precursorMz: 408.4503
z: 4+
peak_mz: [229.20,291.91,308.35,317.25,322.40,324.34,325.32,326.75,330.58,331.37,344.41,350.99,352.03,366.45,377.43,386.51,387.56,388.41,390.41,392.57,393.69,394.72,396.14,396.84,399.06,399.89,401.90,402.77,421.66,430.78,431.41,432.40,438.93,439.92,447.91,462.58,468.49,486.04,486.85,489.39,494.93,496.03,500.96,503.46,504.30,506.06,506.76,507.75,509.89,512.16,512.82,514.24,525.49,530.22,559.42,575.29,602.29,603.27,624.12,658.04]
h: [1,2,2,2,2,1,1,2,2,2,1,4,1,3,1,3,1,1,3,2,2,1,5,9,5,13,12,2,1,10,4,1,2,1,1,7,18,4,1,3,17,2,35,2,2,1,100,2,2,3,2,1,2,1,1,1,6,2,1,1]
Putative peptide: LDREEQEREEAAR
Confidence: 99%
Modifications: none
Formula: C64H107N23O27
Error: +0.9 ppm
Bond coverage: 5 of 12
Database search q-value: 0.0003
Annotated peaks: 322.40 = b5²⁺, 366.45 = y6²⁺, 430.78 = y7²⁺, 468.49 = y11³⁺, 494.93 = y8²⁺, 500.96 = y12-H2O³⁺ or y12-NH3³⁺, 506.76 = y12³⁺

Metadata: The sample was prepared from Magallana gigas. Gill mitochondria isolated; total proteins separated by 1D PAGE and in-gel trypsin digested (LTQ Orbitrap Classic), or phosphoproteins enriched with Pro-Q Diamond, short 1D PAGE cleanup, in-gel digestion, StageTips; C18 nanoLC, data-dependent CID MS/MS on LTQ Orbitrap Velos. The sample: material: gill mitochondria; extract: phosphoprotein-enriched mitochondrial proteins. The sample was digested using trypsin. Fragment m/z values are accurate only to about 0.5.